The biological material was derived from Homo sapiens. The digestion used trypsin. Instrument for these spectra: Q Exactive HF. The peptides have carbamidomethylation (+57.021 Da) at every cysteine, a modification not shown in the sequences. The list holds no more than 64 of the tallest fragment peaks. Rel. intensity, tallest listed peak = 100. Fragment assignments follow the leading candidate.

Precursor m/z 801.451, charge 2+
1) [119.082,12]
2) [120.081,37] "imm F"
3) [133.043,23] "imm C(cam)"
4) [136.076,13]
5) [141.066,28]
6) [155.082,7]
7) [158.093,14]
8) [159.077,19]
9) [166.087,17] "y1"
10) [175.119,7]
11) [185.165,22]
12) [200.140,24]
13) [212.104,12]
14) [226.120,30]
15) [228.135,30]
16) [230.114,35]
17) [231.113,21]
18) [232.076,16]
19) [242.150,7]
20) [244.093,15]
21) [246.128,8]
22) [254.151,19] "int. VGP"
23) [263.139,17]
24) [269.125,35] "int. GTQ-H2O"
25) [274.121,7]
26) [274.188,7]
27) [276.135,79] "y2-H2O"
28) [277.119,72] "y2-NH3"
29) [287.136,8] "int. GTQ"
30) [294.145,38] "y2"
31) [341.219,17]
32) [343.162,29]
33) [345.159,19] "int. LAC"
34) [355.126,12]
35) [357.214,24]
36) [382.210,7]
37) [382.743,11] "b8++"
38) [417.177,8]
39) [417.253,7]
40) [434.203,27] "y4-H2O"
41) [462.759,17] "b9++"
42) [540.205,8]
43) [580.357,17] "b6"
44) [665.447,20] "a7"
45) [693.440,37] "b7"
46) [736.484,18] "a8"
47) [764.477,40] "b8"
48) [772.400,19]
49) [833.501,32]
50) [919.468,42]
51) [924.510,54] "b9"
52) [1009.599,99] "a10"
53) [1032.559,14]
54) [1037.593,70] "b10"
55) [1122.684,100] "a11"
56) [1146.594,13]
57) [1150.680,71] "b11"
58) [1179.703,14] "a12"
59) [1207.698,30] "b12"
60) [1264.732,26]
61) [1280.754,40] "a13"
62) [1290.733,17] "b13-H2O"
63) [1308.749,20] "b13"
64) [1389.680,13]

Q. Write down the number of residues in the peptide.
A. Length: 15 residues.

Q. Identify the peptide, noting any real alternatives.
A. GRVGPLLACIIGTQF
Estimated confidence: very likely, 90%
Other contenders: none

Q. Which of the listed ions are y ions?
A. y1 and y2.

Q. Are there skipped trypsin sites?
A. Cleavage did not occur after R2; the total is 1.

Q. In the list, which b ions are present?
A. b6, b7, b8, b9, b10, b11, b12 and b13.

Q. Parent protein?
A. Myeloperoxidase (MPO, P05164), residues 655 to 669.